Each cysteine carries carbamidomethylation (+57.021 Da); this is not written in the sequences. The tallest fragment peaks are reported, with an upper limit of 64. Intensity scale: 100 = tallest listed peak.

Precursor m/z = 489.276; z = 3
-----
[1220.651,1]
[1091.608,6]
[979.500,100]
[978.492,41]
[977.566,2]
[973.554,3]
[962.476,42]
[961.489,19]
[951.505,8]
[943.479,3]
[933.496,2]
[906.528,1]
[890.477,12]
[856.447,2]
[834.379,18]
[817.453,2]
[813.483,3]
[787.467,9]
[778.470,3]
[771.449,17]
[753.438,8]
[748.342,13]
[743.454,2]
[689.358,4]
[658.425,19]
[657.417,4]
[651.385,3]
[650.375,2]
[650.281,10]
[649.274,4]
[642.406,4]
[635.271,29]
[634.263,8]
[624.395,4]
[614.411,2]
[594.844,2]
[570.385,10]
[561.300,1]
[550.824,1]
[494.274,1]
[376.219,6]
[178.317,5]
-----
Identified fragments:
* 494.27 = z4
* 650.38 = z5 +R
* 778.47 = z6 +K
* 906.53 = z7 +Q
* 977.57 = z8 +A
* 1091.61 = z9 +N
* 1220.65 = z10 +E
* 376.22 = c3 +KTE
* 561.30 = c5 +NA
* 689.36 = c6 +Q
* 817.45 = c7 +K
* 973.55 = c8 +R
* 594.84 = c10^2+ +KS
* 651.39 = c11^2+ +L
Call: KTENAQKRKSLY
Probability: 90%
Modifications: none
Chemical formula: C63H108N20O20
Calculated mass: 1464.8049 Da
Bond coverage: 9 of 11
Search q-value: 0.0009
Protein's organism: Homo sapiens
Precursor neutral mass: 1464.806 Da

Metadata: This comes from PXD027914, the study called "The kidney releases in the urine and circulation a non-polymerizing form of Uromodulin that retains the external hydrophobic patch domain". The sample was prepared from Homo sapiens. Sample details: method: Orbitrap Fusion Lumos, chymotrypsin digest, EThcD. Proteolytic enzyme: chymotrypsin. Frag. method: EThcD.